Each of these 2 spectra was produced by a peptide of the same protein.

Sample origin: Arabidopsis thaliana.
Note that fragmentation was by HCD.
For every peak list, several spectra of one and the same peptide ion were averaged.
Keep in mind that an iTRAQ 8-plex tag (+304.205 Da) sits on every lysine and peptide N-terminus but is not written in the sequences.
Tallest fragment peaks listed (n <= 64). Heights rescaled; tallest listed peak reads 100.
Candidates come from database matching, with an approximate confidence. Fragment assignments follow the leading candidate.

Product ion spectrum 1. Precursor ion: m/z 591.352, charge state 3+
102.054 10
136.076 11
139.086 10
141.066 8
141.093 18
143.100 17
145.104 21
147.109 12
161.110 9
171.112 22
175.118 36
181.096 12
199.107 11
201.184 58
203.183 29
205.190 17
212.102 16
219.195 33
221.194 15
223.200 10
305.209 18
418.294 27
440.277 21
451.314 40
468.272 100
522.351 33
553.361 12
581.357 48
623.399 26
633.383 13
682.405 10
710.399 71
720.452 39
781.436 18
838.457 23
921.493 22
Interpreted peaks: y1 +K (451.314); y2 +A (522.351); y3 +T (623.399); y4 +P (720.452); b1 +Y (468.272); b2 +L (581.357); b3 +E (710.399); b4 +A (781.436); b5 +G (838.457); b6-H2O (921.493); a1 (440.277); a2 (553.361); a3 (682.405); internal PT-CO (171.112); internal PT-H2O (181.096); internal PT (199.107); imm E (102.054); imm Y (136.076); whole tag (305.209)
Likeliest peptide: YLEAGTLPTAK (prob. 99%)

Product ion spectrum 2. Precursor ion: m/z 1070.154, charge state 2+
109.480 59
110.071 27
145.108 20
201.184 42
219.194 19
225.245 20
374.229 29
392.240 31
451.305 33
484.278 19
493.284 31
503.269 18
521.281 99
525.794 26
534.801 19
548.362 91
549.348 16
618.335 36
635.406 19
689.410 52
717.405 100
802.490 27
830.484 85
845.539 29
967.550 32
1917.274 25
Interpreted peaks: y1 +K (451.305); y2 +P (548.362); y3 +S (635.406); y5 +PL (845.539); b1 +S (392.240); b2 +E (521.281); b3 +P (618.335); b4 +V (717.405); b5 +I (830.484); b6 +H (967.550); b7^2 +T (534.801); b2-H2O (503.269); b7-H2O^2 (525.794); a2 (493.284); a4 (689.410); a5 (802.490); imm H (110.071)
Likeliest peptide: SEPVIHTLLPLSPK (prob. 99%)

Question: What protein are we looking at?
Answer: ATP synthase gamma chain 1, chloroplastic (ATPC1, Q01908).

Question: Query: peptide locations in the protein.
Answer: YLEAGTLPTAK (188-198), SEPVIHTLLPLSPK (232-245).

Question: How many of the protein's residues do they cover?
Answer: The coverage comes to 25 of 373 residues, or 7%.